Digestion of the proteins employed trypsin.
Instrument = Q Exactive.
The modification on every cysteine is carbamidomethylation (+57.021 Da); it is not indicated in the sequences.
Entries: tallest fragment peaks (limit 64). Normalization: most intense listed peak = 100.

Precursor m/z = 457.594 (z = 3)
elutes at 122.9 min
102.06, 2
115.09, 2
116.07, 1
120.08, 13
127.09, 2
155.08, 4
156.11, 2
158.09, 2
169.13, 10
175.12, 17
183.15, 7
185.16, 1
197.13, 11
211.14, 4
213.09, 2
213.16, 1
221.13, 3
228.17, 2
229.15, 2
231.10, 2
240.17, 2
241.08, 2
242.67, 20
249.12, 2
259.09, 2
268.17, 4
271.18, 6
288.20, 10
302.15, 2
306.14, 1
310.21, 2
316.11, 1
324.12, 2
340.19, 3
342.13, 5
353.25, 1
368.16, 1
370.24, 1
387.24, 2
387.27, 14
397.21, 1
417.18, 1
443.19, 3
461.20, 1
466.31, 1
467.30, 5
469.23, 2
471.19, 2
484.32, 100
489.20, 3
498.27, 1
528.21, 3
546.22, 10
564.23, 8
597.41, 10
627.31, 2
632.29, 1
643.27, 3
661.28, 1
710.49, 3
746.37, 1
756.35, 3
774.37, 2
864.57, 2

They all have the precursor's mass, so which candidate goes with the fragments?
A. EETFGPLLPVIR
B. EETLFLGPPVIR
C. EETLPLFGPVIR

A

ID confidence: 0.99
Peaks accounted for: {"175.12": "y1", "288.20": "y2", "387.27": "y3", "484.32": "y4", "242.67": "y4++", "597.41": "y5", "710.49": "y6", "864.57": "y8", "259.09": "b2", "564.23": "b5", "661.28": "b6", "774.37": "b7", "158.09": "y1-NH3", "271.18": "y2-NH3", "370.24": "y3-NH3", "466.31": "y4-H2O", "467.30": "y4-NH3", "241.08": "b2-H2O", "342.13": "b3-H2O", "489.20": "b4-H2O", "546.22": "b5-H2O", "643.27": "b6-H2O", "756.35": "b7-H2O", "102.06": "a1", "231.10": "a2", "746.37": "a7", "127.09": "int. GP-CO", "155.08": "int. GP", "169.13": "int. PV-CO", "183.15": "int. PL-CO", "185.16": "int. VI-CO", "197.13": "int. PV", "211.14": "int. PL", "213.16": "int. VI", "221.13": "int. TF-CO", "249.12": "int. TF", "268.17": "int. GPL", "302.15": "int. FGP", "306.14": "int. TFG", "310.21": "int. LPV", "120.08": "immonium F"}